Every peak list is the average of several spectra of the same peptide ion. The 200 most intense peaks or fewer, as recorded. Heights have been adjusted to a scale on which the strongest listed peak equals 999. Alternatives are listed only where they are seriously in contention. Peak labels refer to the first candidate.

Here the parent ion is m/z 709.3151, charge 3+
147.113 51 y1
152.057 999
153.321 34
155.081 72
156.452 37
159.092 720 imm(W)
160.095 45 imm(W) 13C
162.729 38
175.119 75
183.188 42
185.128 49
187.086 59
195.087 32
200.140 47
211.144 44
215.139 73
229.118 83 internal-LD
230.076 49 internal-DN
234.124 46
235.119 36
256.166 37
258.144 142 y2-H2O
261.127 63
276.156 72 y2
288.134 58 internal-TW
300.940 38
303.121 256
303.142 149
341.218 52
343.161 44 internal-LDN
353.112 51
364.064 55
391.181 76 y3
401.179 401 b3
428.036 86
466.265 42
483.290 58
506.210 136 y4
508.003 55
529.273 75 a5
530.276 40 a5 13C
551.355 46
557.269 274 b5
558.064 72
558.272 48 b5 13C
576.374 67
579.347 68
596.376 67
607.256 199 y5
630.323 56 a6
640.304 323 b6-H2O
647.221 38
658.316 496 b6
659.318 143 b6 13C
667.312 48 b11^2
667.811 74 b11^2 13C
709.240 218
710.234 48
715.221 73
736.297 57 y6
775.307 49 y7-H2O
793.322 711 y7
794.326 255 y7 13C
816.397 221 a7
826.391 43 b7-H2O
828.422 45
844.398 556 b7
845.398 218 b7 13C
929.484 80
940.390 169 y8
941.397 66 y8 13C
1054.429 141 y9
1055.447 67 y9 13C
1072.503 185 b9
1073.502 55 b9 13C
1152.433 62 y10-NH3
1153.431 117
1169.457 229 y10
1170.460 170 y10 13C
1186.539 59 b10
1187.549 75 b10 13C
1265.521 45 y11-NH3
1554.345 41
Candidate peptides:
#1 REN(+0.98)GVTWLDNFGETDDEK (confidence 0.99)
Calculated mass: 2124.9236 Da; Matched intensity: 66%

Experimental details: Sample from Escherichia coli. Ions fragmented via HCD.